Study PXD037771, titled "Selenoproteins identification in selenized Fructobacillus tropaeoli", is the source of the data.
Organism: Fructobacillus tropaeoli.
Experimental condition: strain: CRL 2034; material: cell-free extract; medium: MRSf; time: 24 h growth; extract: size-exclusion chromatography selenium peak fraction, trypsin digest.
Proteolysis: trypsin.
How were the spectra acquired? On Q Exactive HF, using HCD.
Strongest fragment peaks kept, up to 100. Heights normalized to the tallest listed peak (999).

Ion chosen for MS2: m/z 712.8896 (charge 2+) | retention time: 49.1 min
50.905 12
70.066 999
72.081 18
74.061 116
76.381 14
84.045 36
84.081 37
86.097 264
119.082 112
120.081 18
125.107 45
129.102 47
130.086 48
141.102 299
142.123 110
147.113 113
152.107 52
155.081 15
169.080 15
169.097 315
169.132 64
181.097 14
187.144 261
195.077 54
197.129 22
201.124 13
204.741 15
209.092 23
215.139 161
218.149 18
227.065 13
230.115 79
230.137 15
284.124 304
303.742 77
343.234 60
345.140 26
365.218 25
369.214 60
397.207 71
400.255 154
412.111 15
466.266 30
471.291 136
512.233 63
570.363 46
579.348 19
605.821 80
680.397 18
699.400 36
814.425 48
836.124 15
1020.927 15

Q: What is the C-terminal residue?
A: It is lysine (K).

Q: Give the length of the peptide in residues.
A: It contains 14 residues.

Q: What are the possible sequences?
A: LTPADLDEVAGPVK, fairly high

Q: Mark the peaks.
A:
imm P	70.066
imm V	72.081
imm T	74.061
imm E-H2O	84.045
imm K-NH3	84.081
imm L/I	86.097
y1-H2O	129.102
y1-NH3	130.086
internal PA-CO	141.102
y1	147.113
internal GP	155.081
internal PA	169.097
a2	187.144
b2-H2O	197.129
b2	215.139
internal PAD	284.124
y3	343.234
b4-H2O	365.218
internal PADL	397.207
y4	400.255
y5	471.291
internal PADLD	512.233
y6	570.363
y12(2+)	605.821
y7	699.400
y8	814.425
Another precursor seems to contribute: TQDEGTLTLTFAK (2+), giving y2 218.149, b2 230.115, b3 345.140, y4 466.266, y5 579.348, y6 680.397